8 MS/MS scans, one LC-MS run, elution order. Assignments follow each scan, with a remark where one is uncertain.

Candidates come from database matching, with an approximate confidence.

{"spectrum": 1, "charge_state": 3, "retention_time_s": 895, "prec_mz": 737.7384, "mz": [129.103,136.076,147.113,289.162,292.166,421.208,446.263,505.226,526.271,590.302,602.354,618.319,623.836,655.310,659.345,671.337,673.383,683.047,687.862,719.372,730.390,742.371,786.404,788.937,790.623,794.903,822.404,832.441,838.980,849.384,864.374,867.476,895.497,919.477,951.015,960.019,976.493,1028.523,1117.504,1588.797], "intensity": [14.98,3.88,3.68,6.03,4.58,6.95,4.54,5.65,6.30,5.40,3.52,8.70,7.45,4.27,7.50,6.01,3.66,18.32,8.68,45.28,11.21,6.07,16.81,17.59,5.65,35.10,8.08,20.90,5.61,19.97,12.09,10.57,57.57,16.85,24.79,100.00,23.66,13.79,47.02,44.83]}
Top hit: YKEGGVLIRPGHTEAGVDLAK at M+1 - 0.90
Molecular formula: C98H160N28O30
Bonds covered: 8 of 20
Order taken from the database: G4-V6, L7-E14, G16-V17, D18-A20
Identified fragments:
129.103: y1-H2O
136.076: imm. Y
147.113: y1
292.166: b2
421.208: b3
446.263: y4
602.354: y6
673.383: y7
683.047: y20+++
788.937: y15++
895.497: y18++
951.015: y19-H2O++
960.019: y19++

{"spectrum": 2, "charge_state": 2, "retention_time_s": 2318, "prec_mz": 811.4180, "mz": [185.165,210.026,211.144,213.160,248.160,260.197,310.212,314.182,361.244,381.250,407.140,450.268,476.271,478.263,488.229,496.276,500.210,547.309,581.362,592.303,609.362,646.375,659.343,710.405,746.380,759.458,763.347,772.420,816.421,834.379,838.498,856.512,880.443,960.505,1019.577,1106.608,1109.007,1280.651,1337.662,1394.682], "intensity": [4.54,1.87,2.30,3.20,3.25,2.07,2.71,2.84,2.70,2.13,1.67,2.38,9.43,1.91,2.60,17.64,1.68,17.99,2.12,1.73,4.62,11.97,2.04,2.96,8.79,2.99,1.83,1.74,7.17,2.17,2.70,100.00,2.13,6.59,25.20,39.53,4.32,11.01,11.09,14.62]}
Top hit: GGLGGC[Propionamide]SYPLVADITK - 0.90
Molecular formula: C71H116N18O23S
Bonds covered: 11 of 15
Order taken from the database: G1-G4, T15-K16
Identified fragments:
185.165: int(LV-CO)
211.144: int(PL)
213.160: int(LV)
248.160: y2
310.212: int(PLV)
361.244: y3
381.250: int(PLVA)
476.271: y4
496.276: int(PLVAD)
547.309: y5
609.362: int(PLVADI)
646.375: y6
759.458: y7
838.498: y8-H2O
856.512: y8
1019.577: y9
1106.608: y10
1280.651: y11
1337.662: y12

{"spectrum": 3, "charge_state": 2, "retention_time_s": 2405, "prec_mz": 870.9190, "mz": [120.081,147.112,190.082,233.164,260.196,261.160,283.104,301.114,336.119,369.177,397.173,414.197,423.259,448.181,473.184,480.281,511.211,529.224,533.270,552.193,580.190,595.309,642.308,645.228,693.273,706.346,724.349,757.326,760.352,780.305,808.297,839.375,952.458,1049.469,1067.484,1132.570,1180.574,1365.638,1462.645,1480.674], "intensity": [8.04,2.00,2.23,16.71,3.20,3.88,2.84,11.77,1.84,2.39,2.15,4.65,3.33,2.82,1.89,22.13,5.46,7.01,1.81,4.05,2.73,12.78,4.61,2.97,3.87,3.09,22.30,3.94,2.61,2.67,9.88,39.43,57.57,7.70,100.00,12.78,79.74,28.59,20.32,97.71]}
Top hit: FLN[Deamidated]GQLDLDEDGYIK - 0.99
Molecular formula: C78H117N17O28
Bonds covered: 12 of 14
Order taken from the database: F1-L2, G4-Q5
Identified fragments:
120.081: imm. F
147.112: y1
233.164: a2
260.196: y2
261.160: b2
301.114: int(N[Deamidated]GQ)
336.119: int(DGY)
414.197: int(LN[Deamidated]GQ)
423.259: y3
473.184: int(DLDE)
480.281: y4
595.309: y5
724.349: y6
839.375: y7
952.458: y8
1049.469: y9-H2O
1067.484: y9
1180.574: y10
1365.638: y12
1480.674: y13

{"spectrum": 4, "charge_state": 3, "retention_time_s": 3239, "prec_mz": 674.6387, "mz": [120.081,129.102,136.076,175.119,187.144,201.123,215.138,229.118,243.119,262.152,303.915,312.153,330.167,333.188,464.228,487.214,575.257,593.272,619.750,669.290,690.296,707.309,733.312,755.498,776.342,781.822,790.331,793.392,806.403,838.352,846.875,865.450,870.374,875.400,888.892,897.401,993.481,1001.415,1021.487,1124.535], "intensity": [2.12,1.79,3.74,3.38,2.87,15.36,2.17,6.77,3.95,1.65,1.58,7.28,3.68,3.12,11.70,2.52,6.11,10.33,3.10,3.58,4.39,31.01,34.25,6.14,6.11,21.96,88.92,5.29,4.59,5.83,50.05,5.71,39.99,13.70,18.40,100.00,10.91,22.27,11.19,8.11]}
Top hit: unidentified

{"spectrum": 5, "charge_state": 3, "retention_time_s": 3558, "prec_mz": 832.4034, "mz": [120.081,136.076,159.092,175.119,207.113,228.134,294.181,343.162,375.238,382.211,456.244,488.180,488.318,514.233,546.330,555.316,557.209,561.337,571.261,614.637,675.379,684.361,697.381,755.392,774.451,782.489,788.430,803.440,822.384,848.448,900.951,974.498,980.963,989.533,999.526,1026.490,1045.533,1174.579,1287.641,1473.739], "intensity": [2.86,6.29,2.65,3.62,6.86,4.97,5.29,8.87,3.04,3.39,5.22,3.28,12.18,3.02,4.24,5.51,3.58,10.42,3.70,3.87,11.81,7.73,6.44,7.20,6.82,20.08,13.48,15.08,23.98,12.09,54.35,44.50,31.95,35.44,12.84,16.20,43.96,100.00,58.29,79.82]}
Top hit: AYQGLC[Carbamidomethyl]PTEWIEAWNELREK at M+2 - 0.90
Molecular formula: C112H165N29O34S
Bonds covered: 8 of 19
Order taken from the database: A1-L5, P7-E9, N15-K20
Identified fragments:
136.076: imm. Y
159.092: imm. W
207.113: a2
488.180: int(C[Carbamidomethyl]PTE)
788.430: y6
900.951: y14++
974.498: y7
980.963: y15++
1045.533: y8
1174.579: y9
1287.641: y10
1473.739: y11

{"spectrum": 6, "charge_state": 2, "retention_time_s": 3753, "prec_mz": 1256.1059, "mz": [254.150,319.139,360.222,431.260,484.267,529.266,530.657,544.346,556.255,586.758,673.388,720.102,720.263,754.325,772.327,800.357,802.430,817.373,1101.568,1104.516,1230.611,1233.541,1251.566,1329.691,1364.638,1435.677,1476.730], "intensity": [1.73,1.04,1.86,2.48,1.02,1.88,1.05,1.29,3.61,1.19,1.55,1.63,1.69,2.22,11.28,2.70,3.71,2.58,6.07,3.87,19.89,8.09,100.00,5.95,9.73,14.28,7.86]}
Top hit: ATVAGFENEDFVEAEVEELAAAAK at M+1 - 0.85; alternatively something else - 0.15
Molecular formula: C110H168N26O41
Bonds covered: 9 of 23
Order taken from the database: A1-D10, A14-V16, A21-K24
Identified fragments:
254.150: b3-H2O
360.222: y4
431.260: y5
529.266: b6-H2O
544.346: y6
673.388: y7
802.430: y8
1101.568: y11
1230.611: y12
1329.691: y13
1476.730: y14

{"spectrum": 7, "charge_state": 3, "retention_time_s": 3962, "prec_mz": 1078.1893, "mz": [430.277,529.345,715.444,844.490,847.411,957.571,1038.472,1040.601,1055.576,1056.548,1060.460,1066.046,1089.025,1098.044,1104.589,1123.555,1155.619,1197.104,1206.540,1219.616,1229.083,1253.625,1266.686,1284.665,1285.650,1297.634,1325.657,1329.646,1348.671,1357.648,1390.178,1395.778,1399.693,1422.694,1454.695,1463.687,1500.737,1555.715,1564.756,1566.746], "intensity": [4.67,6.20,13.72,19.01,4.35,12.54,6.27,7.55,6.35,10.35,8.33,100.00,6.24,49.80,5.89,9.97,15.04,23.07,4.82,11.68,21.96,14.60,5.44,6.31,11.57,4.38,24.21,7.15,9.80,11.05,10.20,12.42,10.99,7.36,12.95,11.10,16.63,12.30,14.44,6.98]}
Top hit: IFEEGSLFDPAVLDITDEDM[Oxidation]LESVVAAIR, carrying a sodium ion in place of a proton (+21.982 Da) at an undetermined site - 0.90
Identified fragments:
430.277: y4
529.345: y5
715.444: y7
844.490: y8
957.571: y9
1038.472: b9
1040.601: y10-CH4SO
1066.046: y20-CH4SO++
1089.025: y20-H2O++
1098.044: y20++
1104.589: y10
1219.616: y11
1229.083: y22++
1253.625: y23-CH4SO++
1285.650: y23++
1325.657: y25-CH4SO++
1348.671: y12
1357.648: y25++
1399.693: y13-CH4SO
1463.687: y13
1555.715: b14
1564.756: y14

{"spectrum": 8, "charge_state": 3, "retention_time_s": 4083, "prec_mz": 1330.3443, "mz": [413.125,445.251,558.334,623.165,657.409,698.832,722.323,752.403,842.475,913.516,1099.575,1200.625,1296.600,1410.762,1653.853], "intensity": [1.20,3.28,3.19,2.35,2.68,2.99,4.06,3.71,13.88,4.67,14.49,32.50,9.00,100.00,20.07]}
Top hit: IDLGC[Carbamidomethyl]YIDGFAAVVANTVVVQEGDAPITGEAANVIQAAR at M+1 - 0.85; alternatively something else - 0.15
Molecular formula: C174H279N47O58S
Bonds covered: 11 of 38
Order taken from the database: I1-Y6, I7-A12, V13-E22, G23-A25, P26-I27, G29-E30, A32-N33, Q36-R39
Identified fragments:
445.251: y4
558.334: y5
657.409: y6
722.323: b6
842.475: y8
913.516: y9
1099.575: y11
1200.625: y12
1296.600: b12
1410.762: y14
1653.853: y17

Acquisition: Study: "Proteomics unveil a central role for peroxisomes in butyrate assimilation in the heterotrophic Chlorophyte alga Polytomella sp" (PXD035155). Sampled organism(s): Polytomella sp. SAG 198.80. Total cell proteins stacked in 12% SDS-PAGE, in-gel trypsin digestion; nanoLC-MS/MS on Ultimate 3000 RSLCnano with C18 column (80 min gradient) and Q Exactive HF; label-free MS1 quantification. The sample: strain: SAG 198.80; material: cells; medium: HBP medium with butyrate (1 gC/L); time: exponential growth phase. Enzyme: trypsin. Acquired on Q Exactive HF.